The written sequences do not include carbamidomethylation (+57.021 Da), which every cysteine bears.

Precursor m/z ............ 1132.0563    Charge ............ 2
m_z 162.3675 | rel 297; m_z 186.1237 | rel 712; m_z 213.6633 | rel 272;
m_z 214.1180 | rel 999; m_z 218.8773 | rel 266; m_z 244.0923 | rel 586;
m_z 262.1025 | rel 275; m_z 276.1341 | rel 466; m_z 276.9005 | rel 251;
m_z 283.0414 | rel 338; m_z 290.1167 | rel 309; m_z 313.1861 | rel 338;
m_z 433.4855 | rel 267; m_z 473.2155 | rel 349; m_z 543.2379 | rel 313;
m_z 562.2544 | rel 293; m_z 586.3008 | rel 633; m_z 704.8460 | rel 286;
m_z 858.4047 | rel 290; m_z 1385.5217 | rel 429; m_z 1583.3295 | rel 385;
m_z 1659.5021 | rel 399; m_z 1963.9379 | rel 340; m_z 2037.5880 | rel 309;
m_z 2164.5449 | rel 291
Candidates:
#1 NVVCILSGGNIGKDELANFQD, probability 90%
PTMs: only the fixed ones
Elemental formula: C96H155N27O34S
Monoisotopic mass: 2262.0950 Da
Matched intensity: 45%
Backbone bonds with an ion: 5 of 20
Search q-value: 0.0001
Protein: L-serine deaminase (srr, A0A671YXE8)
Organism: Sparus aurata
Precursor neutral mass: 2262.098 Da
Residues whose order the peaks leave open: N1-V2, L6-F19, Q20-D21
Identified fragments: 186.1237 [a2] | 214.1180 [b2] | 244.0923 [y2-H2O] | 262.1025 [y2] | 276.1341 [internal-FQ] | 313.1861 [b3] | 473.2155 [b4] | 586.3008 [b5]

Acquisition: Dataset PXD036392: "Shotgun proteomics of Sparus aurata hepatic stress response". Derived from Sparus aurata. Experimental condition: material: liver; trial: net handling; time: 45 days. Proteolytic enzyme: trypsin. The mass spectrometer used for acquisition was Q Exactive.